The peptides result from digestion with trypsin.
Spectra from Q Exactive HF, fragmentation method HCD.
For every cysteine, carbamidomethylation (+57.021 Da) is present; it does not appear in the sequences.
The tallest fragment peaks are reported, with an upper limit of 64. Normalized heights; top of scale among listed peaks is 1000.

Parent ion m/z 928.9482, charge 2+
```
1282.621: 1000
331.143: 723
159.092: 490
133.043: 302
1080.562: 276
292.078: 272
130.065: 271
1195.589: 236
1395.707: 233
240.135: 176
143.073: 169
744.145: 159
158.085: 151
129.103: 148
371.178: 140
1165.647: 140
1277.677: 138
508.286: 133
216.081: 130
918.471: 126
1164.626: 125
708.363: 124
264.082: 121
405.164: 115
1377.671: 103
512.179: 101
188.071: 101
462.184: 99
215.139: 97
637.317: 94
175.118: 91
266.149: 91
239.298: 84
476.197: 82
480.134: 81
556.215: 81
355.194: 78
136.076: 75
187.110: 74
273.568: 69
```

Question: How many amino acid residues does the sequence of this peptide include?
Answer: 17 residues long.

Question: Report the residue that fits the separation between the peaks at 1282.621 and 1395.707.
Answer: Difference 113.086, in line with leucine or isoleucine (L/I) (residue mass 113.084).

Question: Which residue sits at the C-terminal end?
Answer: Arginine (R)

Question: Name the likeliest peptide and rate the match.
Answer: AVCMISN[+0.9840]STAIAEVFSR [99%]

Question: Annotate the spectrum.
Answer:
* 133.043 = imm. C(cam)
* 175.118 = y1+
* 331.143 = b3+
* 405.164 = internal CMI
* 462.184 = b4+
* 508.286 = y4+
* 708.363 = y6+
* 1080.562 = y10+
* 1195.589 = y11+
* 1282.621 = y12+
* 1395.707 = y13+